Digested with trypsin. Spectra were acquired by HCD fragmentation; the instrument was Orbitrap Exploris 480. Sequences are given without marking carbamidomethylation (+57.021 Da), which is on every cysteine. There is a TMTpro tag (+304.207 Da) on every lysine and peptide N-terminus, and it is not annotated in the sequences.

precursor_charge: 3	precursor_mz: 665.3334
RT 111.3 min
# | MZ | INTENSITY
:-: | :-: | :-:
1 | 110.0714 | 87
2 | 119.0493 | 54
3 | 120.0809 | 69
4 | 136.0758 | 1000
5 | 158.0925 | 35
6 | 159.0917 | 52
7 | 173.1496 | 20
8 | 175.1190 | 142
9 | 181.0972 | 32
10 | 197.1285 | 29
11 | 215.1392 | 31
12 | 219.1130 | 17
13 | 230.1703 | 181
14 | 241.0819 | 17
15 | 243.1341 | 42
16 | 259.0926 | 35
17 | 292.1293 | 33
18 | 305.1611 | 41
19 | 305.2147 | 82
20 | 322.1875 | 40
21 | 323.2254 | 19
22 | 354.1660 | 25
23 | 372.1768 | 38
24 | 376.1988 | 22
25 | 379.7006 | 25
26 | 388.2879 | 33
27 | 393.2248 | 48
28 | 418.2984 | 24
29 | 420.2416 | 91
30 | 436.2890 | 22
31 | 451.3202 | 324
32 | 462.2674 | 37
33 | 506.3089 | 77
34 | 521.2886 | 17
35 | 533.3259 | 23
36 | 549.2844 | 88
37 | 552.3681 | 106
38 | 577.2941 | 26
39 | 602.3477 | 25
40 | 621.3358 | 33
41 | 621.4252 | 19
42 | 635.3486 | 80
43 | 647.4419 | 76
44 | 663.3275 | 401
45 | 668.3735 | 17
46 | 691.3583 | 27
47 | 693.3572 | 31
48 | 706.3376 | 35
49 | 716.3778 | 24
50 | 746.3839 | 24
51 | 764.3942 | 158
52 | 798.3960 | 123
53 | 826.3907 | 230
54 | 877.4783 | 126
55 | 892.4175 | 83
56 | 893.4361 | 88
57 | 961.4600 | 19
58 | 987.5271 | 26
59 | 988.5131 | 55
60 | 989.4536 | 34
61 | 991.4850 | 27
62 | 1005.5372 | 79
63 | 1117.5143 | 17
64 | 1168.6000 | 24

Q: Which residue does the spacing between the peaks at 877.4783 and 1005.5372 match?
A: Here the gap is 128.0589, a match for glutamine (Q) with its residue mass of 128.0586.

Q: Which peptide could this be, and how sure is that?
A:
- DENYYQLEELAFR, 0.99

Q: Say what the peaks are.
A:
- 120.0809: immonium F
- 136.0758: immonium Y
- 158.0925: y1-NH3
- 175.1190: y1
- 215.1392: int(LE-CO)
- 219.1130: int(AF)
- 241.0819: int(EE-H2O)
- 243.1341: int(LE)
- 259.0926: int(EE)
- 292.1293: int(YQ)
- 305.1611: y2-NH3
- 305.2147: whole tag
- 322.1875: y2
- 354.1660: int(LEE-H2O)
- 372.1768: int(LEE)
- 376.1988: y3-NH3
- 393.2248: y3
- 420.2416: b1
- 506.3089: y4
- 521.2886: a2
- 549.2844: b2
- 635.3486: y5
- 663.3275: b3
- 746.3839: y6-H2O
- 764.3942: y6
- 798.3960: a4
- 826.3907: b4
- 877.4783: y7
- 961.4600: a5
- 987.5271: y8-H2O
- 988.5131: y8-NH3
- 989.4536: b5
- 1005.5372: y8
- 1117.5143: b6
- 1168.6000: y9

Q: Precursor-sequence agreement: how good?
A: The error is +1.5 ppm, given a calculated m/z of 665.3324.

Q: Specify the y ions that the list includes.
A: y1, y2, y3, y4, y5, y6, y7, y8 and y9.

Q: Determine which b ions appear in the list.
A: b1, b2, b3, b4, b5 and b6.

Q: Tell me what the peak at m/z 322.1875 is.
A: Peak m/z 322.1875 -> y2: the last 2 residues (FR), charge 1+.